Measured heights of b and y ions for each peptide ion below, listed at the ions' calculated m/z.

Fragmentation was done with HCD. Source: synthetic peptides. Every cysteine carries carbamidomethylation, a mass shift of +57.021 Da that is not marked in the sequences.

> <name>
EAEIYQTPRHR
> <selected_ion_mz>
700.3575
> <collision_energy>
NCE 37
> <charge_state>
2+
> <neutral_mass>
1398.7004
[1225.60, 1200] b10
[1199.63, 200] y9
[1088.54, 1700] b9
[1070.59, 700] y8
[957.50, 2300] y7
[835.38, 200] b7
[794.44, 1400] y6
[666.38, 1200] y5
[635.84, 2500] y10++
[600.32, 1000] y9++
[565.33, 2000] y4
[535.80, 3701] y8++
[479.25, 1300] y7++
[468.28, 100] y3
[443.21, 1300] b4
[397.72, 400] y6++
[333.69, 300] y5++
[330.13, 8901] b3
[312.18, 3301] y2
[201.09, 5498] b2
[175.12, 10000] y1

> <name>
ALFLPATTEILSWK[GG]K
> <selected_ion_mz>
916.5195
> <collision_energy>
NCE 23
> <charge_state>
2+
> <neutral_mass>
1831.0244
[1500.84, 300] y12
[1387.76, 10000] y11
[1290.71, 400] y10
[1219.67, 700] y9
[1170.68, 500] b11
[1118.62, 700] y8
[1057.59, 300] b10
[1017.57, 300] y7
[824.46, 1700] y13++
[775.45, 600] y5
[750.92, 2100] y12++
[714.42, 400] b7
[694.38, 4600] y11++
[662.36, 900] y4
[613.37, 200] b6
[575.33, 200] y3
[542.33, 300] b5
[445.28, 3101] b4
[389.25, 400] y2
[332.20, 5601] b3
[185.13, 300] b2
[147.11, 200] y1

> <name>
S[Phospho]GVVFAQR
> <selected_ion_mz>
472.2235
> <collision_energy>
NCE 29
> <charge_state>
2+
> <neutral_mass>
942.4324
[776.44, 200] y7
[719.42, 200] y6
[620.35, 10000] y5
[521.28, 4900] y4
[374.21, 1300] y3
[324.10, 2800] b3
[310.68, 200] y5++
[303.18, 200] y2
[225.03, 100] b2
[175.12, 600] y1

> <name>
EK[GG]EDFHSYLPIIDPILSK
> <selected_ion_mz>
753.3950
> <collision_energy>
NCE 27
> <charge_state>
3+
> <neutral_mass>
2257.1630
[1358.79, 300] y12
[1271.76, 300] y11
[1263.56, 1600] b9
[1150.48, 500] b8
[1108.70, 700] y10
[995.61, 10000] y9
[987.42, 200] b7
[944.00, 600] y16++
[900.38, 200] b6
[899.94, 100] b14++
[898.56, 1000] y8
[879.48, 200] y15++
[851.41, 300] b13++
[821.96, 400] y14++
[793.90, 200] b12++
[785.48, 2900] y7
[763.33, 200] b5
[737.35, 400] b11++
[680.81, 500] b10++
[672.39, 1200] y6
[632.29, 2700] b9++
[616.26, 400] b4
[575.74, 1400] b8++
[557.37, 3899] y5
[554.85, 600] y10++
[501.23, 200] b3
[498.31, 5801] y9++
[494.21, 800] b7++
[450.70, 300] b6++
[372.19, 300] b2
[347.23, 500] y3
[234.14, 700] y2
[147.11, 200] y1

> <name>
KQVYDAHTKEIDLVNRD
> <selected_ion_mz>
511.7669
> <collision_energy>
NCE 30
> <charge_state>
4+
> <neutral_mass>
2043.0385
[973.49, 465] y8
[844.92, 465] y14++
[844.45, 698] y7
[771.40, 465] b13++
[763.38, 814] y13++
[731.37, 3373] y6
[714.86, 1861] b12++
[705.87, 465] y12++
[705.36, 814] b6
[670.35, 698] y11++
[657.35, 931] b11++
[634.32, 1628] b5
[616.34, 4884] y5
[601.82, 931] y10++
[600.80, 931] b10++
[551.30, 465] y9++
[536.28, 349] b9++
[503.26, 10000] y4
[476.91, 931] b12+++
[472.24, 349] b8++
[470.92, 465] y12+++
[447.24, 465] y11+++
[421.71, 349] b7++
[404.19, 9188] y3
[356.23, 814] b3
[290.15, 465] y2
[257.16, 698] b2
[252.13, 465] y4++
[134.04, 2791] y1

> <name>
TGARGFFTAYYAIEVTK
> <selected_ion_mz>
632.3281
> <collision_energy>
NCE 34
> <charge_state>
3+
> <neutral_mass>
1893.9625
[1072.52, 3972] b10
[1057.56, 1370] y9
[986.52, 2876] y8
[909.46, 10000] b9
[838.42, 2603] b8
[823.46, 8906] y7
[737.37, 3152] b7
[660.39, 9727] y6
[590.30, 1096] b6
[589.36, 4385] y5
[476.27, 3152] y4
[455.23, 1370] b9++
[419.71, 822] b8++
[412.23, 548] y7++
[369.19, 548] b7++
[347.23, 2603] y3
[248.16, 3425] y2
[159.08, 685] b2
[147.11, 4109] y1

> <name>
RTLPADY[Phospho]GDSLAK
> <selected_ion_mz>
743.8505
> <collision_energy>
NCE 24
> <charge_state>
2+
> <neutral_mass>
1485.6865
[1340.59, 5000] b12
[1269.55, 3000] b11
[1229.54, 1500] y11
[1156.47, 2000] b10
[1116.46, 8701] y10
[1069.44, 6899] b9
[948.37, 300] y8
[897.39, 300] b7
[833.34, 4900] y7
[670.80, 400] b12++
[654.36, 6699] b6
[635.28, 500] b11++
[590.31, 400] y6
[578.74, 1500] b10++
[539.33, 500] b5
[418.27, 7202] y4
[371.24, 10000] b3
[331.23, 1000] y3
[258.16, 1400] b2
[218.15, 4500] y2
[147.11, 3899] y1

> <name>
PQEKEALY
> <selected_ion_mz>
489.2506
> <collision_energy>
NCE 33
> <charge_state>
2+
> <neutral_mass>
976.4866
[880.44, 1700] y7
[796.42, 2200] b7
[752.38, 2000] y6
[683.34, 6201] b6
[623.34, 1200] y5
[612.30, 1899] b5
[483.26, 2100] b4
[398.71, 1700] b7++
[355.16, 3301] b3
[342.17, 2700] b6++
[306.65, 500] b5++
[295.17, 2800] y2
[226.12, 5601] b2
[182.08, 10000] y1

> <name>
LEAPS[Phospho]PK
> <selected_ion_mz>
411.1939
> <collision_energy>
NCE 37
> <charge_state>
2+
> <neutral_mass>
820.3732
[579.25, 1100] y5
[508.22, 900] y4
[411.16, 400] y3
[244.17, 10000] y2
[243.13, 3701] b2
[147.11, 3501] y1

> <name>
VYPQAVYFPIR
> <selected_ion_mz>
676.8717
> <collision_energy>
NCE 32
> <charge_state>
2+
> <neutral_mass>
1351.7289
[1090.60, 5601] y9
[993.55, 2600] y8
[865.49, 10000] y7
[794.46, 4299] y6
[695.39, 6099] y5
[658.36, 100] b6
[627.34, 500] y10++
[559.29, 700] b5
[545.81, 8999] y9++
[532.32, 2500] y4
[497.28, 300] y8++
[385.26, 2200] y3
[263.14, 1200] b2
[175.12, 1100] y1

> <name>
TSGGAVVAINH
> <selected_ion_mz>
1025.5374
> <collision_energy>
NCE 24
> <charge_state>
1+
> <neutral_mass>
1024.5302
[924.49, 300] y10
[870.47, 5000] b10
[837.46, 2000] y9
[780.44, 400] y8
[756.43, 9199] b9
[723.41, 400] y7
[652.38, 1300] y6
[643.34, 7402] b8
[572.30, 3501] b7
[553.31, 5498] y5
[473.24, 2600] b6
[454.24, 10000] y4
[383.20, 4099] y3
[374.17, 600] b5
[270.12, 4500] y2
[156.08, 900] y1